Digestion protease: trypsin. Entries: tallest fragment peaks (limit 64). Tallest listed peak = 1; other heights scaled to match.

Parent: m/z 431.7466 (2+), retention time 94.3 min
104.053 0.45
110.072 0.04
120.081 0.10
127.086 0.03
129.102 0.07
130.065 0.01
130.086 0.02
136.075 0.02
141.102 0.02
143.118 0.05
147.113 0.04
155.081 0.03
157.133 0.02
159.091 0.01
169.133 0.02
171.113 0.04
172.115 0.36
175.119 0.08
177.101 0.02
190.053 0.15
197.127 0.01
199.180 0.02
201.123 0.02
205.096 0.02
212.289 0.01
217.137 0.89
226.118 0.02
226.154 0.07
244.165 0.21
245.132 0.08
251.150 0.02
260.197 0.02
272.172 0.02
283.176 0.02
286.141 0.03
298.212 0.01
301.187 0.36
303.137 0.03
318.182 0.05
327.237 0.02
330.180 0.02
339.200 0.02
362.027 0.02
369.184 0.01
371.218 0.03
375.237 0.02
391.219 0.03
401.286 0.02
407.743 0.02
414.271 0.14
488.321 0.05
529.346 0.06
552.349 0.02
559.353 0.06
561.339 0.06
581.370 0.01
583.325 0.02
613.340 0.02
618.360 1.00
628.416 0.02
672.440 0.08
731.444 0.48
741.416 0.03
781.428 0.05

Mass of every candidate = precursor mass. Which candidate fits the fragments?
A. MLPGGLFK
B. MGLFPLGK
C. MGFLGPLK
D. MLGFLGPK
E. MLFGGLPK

Option D: MLGFLGPK. The counts of b and y ions that match are 4 for A, 4 for B, 4 for C, 8 for D and 6 for E.

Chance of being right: 99%
Annotation: 147.113 -> y1+, 244.165 -> y2+, 301.187 -> y3+, 414.271 -> y4+, 561.339 -> y5+, 618.360 -> y6+, 731.444 -> y7+, 245.132 -> b2+, 129.102 -> y1-H2O+, 130.086 -> y1-NH3+, 226.154 -> y2-H2O+, 283.176 -> y3-H2O+, 217.137 -> a2+, 127.086 -> int. GP-CO, 143.118 -> int. LG-CO, 155.081 -> int. GP, 171.113 -> int. LG, 177.101 -> int. GF-CO, 205.096 -> int. GF, 318.182 -> int. LGF, 104.053 -> Imm-M, 120.081 -> Imm-F